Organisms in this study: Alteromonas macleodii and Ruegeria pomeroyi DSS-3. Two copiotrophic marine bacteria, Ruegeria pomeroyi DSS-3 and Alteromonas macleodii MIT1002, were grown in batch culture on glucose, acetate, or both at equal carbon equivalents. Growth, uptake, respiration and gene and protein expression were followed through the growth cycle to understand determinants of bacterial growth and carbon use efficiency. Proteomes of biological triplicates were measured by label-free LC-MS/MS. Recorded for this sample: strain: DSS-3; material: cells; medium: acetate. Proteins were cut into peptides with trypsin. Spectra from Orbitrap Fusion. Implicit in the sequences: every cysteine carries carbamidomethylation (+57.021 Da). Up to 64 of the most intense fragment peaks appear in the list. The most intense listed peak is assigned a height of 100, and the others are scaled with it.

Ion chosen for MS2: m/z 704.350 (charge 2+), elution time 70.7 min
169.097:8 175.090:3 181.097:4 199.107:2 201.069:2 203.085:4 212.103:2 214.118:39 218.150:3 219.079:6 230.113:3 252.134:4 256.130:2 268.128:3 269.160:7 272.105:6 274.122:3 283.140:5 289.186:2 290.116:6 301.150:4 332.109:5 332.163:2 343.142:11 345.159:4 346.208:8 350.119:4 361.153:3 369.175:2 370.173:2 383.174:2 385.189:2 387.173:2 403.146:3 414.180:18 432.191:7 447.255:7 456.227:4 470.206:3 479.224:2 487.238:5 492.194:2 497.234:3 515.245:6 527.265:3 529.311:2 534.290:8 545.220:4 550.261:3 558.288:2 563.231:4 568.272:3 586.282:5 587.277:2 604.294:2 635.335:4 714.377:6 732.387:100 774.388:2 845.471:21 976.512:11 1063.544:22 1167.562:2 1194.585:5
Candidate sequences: {"AAAMSMIPTSTGAAK": "almost certain"}
Mods: none; Calculated mass: 1406.6898 Da; Matched intensity: 78%; Cleavages seen: 11 of 14; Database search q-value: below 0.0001; From protein: Glyceraldehyde-3-phosphate dehydrogenase, type I (gap-3, Q5LRD1); Residues: 199-213; Taxon: Ruegeria pomeroyi; Observed mass: 1406.685 Da; Order taken from the database: A14-K15
Identified fragments: 175.090 int. AM-CO; 181.097 int. PT-H2O; 199.107 int. PT; 201.069 int. MS-H2O; 203.085 int. AM; 212.103 int. TGA-H2O; 214.118 b3; 218.150 y2; 219.079 int. MS; 230.113 int. TGA; 272.105 int. AMS-H2O; 274.122 int. AAM; 289.186 y3; 290.116 int. AMS; 301.150 int. TGAA; 332.109 int. MSM-H2O; 332.163 int. SMI; 345.159 b4; 346.208 y4; 350.119 int. MSM; 361.153 int. AAMS; 414.180 b5-H2O; 432.191 b5; 447.255 y5; 515.245 int. PTSTGA; 534.290 y6; 545.220 b6-H2O; 563.231 b6; 635.335 y7; 714.377 y8-H2O; 732.387 y8; 845.471 y9; 976.512 y10; 1063.544 y11; 1194.585 y12